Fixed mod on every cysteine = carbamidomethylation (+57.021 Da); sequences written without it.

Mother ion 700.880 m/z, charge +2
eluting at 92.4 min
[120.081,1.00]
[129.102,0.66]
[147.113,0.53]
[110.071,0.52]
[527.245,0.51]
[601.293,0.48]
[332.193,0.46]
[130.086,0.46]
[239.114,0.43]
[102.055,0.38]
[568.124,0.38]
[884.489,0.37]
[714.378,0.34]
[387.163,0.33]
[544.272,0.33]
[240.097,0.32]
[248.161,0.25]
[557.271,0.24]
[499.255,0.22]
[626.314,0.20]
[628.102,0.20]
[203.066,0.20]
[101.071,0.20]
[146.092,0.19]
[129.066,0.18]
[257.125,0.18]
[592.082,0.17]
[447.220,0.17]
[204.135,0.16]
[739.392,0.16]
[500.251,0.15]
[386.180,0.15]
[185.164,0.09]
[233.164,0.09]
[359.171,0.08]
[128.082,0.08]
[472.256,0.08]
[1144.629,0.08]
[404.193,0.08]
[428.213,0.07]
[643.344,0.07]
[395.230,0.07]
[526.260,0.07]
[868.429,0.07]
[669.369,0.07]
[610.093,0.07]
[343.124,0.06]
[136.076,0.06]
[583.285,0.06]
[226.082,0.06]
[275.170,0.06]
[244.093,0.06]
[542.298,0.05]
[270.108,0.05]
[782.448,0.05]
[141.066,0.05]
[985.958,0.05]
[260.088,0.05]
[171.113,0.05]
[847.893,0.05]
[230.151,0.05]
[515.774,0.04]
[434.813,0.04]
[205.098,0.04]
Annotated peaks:
- 120.081: imm(F)
- 129.102: y1-H2O
- 147.113: y1
- 527.245: y6-NH3
- 601.293: y7
- 332.193: y4
- 130.086: y1-NH3
- 239.114: b2-H2O
- 884.489: y10
- 714.378: y8
- 387.163: b3-NH3
- 544.272: y6
- 240.097: b2-NH3
- 557.271: b5-NH3
- 101.071: a1
- 129.066: internal-GA
- 257.125: b2
- 447.220: y5
- 204.135: y2
- 500.251: b4-NH3
- 386.180: b3-H2O
- 1144.629: y12
- 404.193: b3
- 669.369: b6-H2O
- 275.170: y3
- 244.093: internal-N(deam)GA
- 270.108: internal-GPN(deam)
- 782.448: b7-H2O
- 171.113: internal-IG
ID: QQFIGLLGPN(deam)GAGK
Match probability: 0.99
Formula: C63H101N17O19
Calculated monoisotopic mass: 1399.7460 Da
Explained intensity: 65%
Bonds covered: 11 of 13
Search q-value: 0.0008

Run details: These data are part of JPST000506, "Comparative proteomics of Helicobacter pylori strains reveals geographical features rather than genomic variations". The sample: organism: Helicobacter pylori. The proteins underwent trypsin digestion.